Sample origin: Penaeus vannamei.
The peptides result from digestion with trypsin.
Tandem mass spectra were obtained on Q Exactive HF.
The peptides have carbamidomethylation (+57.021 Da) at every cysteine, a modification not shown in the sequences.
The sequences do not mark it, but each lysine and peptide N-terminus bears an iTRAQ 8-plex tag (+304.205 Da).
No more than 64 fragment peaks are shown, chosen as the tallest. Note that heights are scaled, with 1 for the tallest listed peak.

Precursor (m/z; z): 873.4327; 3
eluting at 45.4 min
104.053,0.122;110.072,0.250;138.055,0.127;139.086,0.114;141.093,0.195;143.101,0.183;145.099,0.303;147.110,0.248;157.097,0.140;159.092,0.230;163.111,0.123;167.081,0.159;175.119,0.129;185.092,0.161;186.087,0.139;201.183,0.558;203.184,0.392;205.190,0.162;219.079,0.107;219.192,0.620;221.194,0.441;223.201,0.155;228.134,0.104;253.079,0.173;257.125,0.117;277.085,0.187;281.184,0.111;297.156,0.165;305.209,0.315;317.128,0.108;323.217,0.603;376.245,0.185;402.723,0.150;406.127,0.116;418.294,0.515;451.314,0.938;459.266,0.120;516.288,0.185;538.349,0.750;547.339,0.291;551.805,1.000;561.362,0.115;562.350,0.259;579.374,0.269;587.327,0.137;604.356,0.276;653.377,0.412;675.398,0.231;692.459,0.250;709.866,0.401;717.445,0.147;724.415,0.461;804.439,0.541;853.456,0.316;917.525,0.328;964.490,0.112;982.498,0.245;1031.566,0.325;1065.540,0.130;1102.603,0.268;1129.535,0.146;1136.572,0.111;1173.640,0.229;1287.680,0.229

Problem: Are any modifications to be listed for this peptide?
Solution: Modified: yes (oxidation on M12).

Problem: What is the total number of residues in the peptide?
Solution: 18 amino acid residues.

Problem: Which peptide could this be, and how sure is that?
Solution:
#1 LEQELNAANMAM(ox)EEADSK - 99%

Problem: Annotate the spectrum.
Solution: imm(M) at 104.053, int NAA at 257.125, int ANM at 317.128, int M(ox)EE at 406.127, b1 at 418.294, y1 at 451.314, y2 at 538.349, b2 at 547.339, y3 at 653.377, b3 at 675.398, y4 at 724.415, b4 at 804.439, y5 at 853.456, b5 at 917.525, y6-H2O at 964.490, y6 at 982.498, b6 at 1031.566, y7-CH4SO at 1065.540, b7 at 1102.603, y7 at 1129.535, y8-CH4SO at 1136.572, b8 at 1173.640, b9 at 1287.680

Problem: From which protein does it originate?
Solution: Putative myosin heavy chain, non-muscle-like (C7M84_023302, A0A3R7MQU7), residues 814 to 831.

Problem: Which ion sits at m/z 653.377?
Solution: m/z 653.377 corresponds to y3, i.e. the last 3 residues (DSK), charge 1+.